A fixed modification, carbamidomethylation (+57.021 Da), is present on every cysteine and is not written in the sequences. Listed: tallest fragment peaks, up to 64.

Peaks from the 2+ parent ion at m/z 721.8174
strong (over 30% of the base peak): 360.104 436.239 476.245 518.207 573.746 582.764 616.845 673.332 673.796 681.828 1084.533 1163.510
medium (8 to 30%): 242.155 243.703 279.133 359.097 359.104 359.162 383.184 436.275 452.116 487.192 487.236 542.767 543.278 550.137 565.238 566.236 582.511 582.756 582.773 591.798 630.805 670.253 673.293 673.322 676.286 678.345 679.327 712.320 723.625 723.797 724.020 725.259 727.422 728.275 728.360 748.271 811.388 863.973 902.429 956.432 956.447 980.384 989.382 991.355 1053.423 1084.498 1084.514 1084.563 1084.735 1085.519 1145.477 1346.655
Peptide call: SPSSGSGGGGPKPY[Phospho]K
Estimated confidence: 0.60
Other candidates: nothing close
Assignments:
359.162	b4+
487.192	y3+
956.447	b12+
1084.498	y11+

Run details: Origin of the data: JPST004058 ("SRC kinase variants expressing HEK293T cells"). Species: Homo sapiens. Conditions of this sample: strain: HEK293T; material: cell lysate; extract: TiO2 phosphopeptide enrichment. Protein digestion was performed with trypsin.